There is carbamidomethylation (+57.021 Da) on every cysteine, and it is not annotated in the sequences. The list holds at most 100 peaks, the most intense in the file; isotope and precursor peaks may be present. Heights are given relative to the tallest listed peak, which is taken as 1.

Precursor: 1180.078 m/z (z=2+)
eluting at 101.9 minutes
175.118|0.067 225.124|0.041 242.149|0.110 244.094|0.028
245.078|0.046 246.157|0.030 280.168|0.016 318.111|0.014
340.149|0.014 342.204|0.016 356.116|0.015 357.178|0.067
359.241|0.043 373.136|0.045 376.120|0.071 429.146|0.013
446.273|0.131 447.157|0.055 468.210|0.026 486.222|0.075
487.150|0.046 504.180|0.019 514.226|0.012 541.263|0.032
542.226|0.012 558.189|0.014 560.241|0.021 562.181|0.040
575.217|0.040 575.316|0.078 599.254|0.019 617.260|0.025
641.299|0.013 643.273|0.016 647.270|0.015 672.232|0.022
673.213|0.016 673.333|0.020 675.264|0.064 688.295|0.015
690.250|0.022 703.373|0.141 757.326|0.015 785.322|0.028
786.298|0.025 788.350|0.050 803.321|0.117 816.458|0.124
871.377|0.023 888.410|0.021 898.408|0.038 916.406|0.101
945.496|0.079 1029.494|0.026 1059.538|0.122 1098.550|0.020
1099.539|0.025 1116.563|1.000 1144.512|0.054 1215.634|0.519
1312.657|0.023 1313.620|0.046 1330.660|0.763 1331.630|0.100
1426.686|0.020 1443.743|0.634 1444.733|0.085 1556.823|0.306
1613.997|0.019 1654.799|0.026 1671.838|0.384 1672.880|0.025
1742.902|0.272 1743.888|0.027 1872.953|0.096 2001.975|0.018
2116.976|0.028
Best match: LQDEMADLLDVGNEIQESLAR
Match probability: 0.99
Lower-ranked matches: none in contention
Modifications: none
Formula: C98H163N27O38S
Monoisotopic mass: 2358.1373 Da
Intensity explained: 86%
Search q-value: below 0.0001
Protein: Charged multivesicular body protein 5 (SMACR_06088, A0A8S8ZT05)
Species: Sordaria macrospora
Measured neutral mass: 2358.141 Da
Residues whose order the peaks leave open: L1-Q2
What each peak is: y1 = 175.118 | y2 = 246.157 | y3 = 359.241 | y4 = 446.273 | y5 = 575.316 | y6 = 703.373 | y7 = 816.458 | y8 = 945.496 | y9 = 1059.538 | y10 = 1116.563 | y11 = 1215.634 | y12 = 1330.660 | y13 = 1443.743 | y14 = 1556.823 | y15 = 1671.838 | y16 = 1742.902 | b2 = 242.149 | b3 = 357.178 | b4 = 486.222 | b5 = 617.260 | b6 = 688.295 | b7 = 803.321 | b8 = 916.406 | b9 = 1029.494 | b10 = 1144.512 | y10-H2O = 1098.550 | y10-NH3 = 1099.539 | y12-H2O = 1312.657 | y12-NH3 = 1313.620 | y15-NH3 = 1654.799 | b2-NH3 = 225.124 | b3-NH3 = 340.149 | b4-H2O = 468.210 | b5-H2O = 599.254 | b7-H2O = 785.322 | b7-NH3 = 786.298 | b8-H2O = 898.408 | a8 = 888.410 | int. QD = 244.094 | int. DE = 245.078 | int. MAD = 318.111 | int. DLL = 342.204 | int. QDE = 373.136 | int. DEM = 376.120 | int. DEMA = 447.157

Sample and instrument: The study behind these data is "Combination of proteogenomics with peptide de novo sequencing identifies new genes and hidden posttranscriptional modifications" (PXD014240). Species: Sordaria macrospora. Conditions of this sample: strain: R19027 (wild type); genotype: wild type; genome: PRJNA391581; material: mycelium; time: 7 days; medium: BMM liquid medium; method: trypsin digestion, pH 8. The peptides come from proteins digested with trypsin.